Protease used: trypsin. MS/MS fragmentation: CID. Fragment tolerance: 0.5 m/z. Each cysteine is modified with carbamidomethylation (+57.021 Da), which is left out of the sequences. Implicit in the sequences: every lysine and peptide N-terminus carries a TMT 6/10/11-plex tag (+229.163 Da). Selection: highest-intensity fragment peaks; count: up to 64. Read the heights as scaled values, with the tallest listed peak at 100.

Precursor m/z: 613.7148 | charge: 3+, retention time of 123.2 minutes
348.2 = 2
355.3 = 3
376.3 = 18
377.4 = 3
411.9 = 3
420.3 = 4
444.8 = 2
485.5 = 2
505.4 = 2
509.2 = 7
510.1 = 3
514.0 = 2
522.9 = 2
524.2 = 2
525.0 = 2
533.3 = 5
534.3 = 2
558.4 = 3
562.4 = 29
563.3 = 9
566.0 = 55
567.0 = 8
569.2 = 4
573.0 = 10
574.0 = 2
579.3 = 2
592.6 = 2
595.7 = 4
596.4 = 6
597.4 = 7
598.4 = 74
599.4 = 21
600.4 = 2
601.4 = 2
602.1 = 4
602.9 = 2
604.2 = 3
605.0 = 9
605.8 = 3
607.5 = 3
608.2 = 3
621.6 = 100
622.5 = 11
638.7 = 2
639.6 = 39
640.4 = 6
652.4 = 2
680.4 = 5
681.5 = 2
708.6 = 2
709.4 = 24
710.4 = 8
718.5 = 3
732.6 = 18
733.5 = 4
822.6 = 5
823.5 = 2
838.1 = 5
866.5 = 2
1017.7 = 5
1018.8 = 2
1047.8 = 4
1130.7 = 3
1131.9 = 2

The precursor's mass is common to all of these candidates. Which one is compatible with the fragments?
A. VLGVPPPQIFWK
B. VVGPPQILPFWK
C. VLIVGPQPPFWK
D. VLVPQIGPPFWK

(A)

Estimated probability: 99%
Marked peaks: 376.3 y1; 562.4 y2; 709.4 y3; 355.3 y3 2+; 822.6 y4; 1047.8 y6; 573.0 y7 2+; 621.6 y8 2+; 598.4 b4; 1017.7 b8; 1130.7 b9; 566.0 b9 2+; 639.6 b10 2+; 732.6 b11 2+; 377.4 y1 isotope; 563.3 y2 isotope; 599.4 b4 isotope; 710.4 y3 isotope; 823.5 y4 isotope; 1018.8 b8 isotope; 1131.9 b9 isotope